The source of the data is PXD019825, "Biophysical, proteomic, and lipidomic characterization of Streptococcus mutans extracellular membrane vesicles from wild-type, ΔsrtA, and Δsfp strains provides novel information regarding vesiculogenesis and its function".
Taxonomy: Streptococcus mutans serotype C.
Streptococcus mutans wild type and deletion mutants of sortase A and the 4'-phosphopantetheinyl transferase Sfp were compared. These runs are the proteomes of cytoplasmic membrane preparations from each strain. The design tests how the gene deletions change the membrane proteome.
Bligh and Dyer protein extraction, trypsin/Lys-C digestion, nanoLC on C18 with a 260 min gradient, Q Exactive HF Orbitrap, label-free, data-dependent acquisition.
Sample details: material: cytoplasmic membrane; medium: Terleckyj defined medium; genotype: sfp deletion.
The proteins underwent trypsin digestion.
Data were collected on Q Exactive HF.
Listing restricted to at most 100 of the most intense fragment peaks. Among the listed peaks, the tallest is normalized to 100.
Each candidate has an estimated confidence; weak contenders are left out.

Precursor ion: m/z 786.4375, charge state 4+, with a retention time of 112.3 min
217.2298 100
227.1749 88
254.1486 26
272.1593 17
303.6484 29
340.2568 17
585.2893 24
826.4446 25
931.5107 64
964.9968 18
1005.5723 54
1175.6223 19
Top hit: IILLDEPTSALDPISAGKIEDTLYGLKEK (toss-up, 60%)
Measured neutral mass: 3141.721 Da
Assigned peaks: 227.17: b(2); 254.15: int SAL-H2O; 272.16: int SAL; 340.26: b(3); 585.29: int PTSALD; 826.44: y(15)^2; 931.51: y(17)^2